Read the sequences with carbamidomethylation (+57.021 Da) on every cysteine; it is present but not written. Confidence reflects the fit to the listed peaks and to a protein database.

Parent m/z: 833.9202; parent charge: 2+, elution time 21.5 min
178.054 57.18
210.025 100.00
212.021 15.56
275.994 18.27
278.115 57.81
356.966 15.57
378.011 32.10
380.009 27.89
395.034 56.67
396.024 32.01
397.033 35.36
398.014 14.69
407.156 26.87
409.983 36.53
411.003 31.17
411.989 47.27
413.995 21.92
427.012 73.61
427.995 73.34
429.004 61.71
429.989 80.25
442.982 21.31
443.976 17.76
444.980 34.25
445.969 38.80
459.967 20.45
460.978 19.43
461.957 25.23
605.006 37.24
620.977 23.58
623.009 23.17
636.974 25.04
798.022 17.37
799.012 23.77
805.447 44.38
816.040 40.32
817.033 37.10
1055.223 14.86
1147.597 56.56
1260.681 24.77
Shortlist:
1. YNEIDNISNESIKK (prob. 90%)
Molecular formula: C71H115N19O27
Calculated monoisotopic mass: 1665.8210 Da
Error: +2.9 ppm
Share of listed intensity explained: 14%
Residues whose order the peaks leave open: Y1-N2, D5-I7, S8-K14
Matched peaks: 278.12: b2 | 407.16: b3 | 805.45: y7 | 1147.60: y10 | 1260.68: y11

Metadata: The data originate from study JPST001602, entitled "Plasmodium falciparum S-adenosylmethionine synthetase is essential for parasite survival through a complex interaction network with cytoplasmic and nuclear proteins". Enzymatic digestion was performed using trypsin. Fragmented by HCD.